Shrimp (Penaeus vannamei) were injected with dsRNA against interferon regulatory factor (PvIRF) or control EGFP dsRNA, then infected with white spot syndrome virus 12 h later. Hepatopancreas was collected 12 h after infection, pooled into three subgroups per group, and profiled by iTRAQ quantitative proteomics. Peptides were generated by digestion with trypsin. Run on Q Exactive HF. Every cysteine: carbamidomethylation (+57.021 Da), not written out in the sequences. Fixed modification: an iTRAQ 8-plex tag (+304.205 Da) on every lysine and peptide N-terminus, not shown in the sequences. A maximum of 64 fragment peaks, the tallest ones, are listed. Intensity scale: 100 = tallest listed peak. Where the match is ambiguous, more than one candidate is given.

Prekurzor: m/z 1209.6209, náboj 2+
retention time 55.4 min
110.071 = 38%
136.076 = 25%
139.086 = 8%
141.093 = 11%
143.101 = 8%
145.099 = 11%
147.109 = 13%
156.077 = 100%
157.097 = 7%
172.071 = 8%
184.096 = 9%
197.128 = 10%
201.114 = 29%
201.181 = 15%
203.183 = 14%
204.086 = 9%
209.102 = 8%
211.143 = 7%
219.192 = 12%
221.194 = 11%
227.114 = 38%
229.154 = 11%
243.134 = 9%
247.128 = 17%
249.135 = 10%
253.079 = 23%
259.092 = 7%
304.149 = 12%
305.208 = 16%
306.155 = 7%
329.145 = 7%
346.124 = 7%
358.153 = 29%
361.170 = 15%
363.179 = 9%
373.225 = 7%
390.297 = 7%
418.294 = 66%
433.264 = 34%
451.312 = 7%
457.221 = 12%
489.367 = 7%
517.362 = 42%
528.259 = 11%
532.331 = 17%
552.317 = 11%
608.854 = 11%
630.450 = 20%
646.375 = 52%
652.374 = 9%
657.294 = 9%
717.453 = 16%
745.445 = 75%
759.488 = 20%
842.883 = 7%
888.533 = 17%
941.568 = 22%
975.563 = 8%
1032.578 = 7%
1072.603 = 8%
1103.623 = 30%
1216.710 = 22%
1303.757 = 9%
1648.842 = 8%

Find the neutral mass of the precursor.
2417.227 Da, where the mass equals 2 times (m/z − 1.00728).

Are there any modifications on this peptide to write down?
No, none to report.

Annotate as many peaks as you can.
110.07 is H immonium, 156.08 is y1, 209.10 is y2-H2O, 227.11 is y2, 243.13 is int(LE), 259.09 is int(EE), 346.12 is int(EES), 358.15 is y3, 390.30 is a1, 418.29 is b1, 457.22 is y4, 489.37 is a2, 517.36 is b2, 528.26 is y5, 630.45 is b3, 657.29 is y6, 759.49 is b4, 888.53 is b5, 975.56 is b6, 1032.58 is b7, 1103.62 is b8, 1216.71 is b9, 1648.84 is b13

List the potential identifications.
LVLEESGALSSEEIEAVMAH, probability 99%

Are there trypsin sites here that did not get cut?
No missed sites.

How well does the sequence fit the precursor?
m/z calculated: 1209.6224. Resulting error: -1.2 ppm.

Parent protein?
Vesicle-fusing ATPase (C7M84_017297, A0A3R7P9S4), residues 600 to 619.

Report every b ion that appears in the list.
b1, b2, b3, b4, b5, b6, b7, b8, b9 and b13.